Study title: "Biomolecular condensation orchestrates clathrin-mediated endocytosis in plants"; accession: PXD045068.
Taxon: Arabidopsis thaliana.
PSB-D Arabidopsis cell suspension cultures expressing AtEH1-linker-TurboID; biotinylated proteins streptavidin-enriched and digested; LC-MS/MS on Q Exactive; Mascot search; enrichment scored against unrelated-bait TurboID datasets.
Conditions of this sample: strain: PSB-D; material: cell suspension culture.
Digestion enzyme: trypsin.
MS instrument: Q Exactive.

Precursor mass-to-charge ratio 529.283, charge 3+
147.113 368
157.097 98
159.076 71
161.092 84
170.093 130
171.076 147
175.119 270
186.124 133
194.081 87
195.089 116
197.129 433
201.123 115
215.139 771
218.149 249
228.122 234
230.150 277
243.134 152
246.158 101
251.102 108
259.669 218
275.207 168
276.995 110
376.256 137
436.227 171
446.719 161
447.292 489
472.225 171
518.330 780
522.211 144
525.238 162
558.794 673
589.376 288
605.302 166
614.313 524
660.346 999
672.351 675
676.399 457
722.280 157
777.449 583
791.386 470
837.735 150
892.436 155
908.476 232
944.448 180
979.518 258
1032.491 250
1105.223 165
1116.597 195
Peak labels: 147.113 = y1, 159.076 = internal SA, 215.139 = a2, 230.150 = internal TK, 243.134 = b2, 259.669 = y5²⁺, 275.207 = y2, 376.256 = y3, 446.719 = b8-H2O²⁺, 447.292 = y4, 518.330 = y5, 558.794 = y11²⁺, 589.376 = y6, 614.313 = y12-NH3²⁺, 660.346 = b6-H2O, 672.351 = y13²⁺, 676.399 = y7, 777.449 = y8, 791.386 = b7-H2O, 892.436 = b8-H2O, 908.476 = y9, 979.518 = y10, 1116.597 = y11
Call: EIVQHAMTSAAATKK
Estimated probability: 0.99
Alternative assignments: nothing close
PTMs: none
Molecular formula: C67H116N20O22S
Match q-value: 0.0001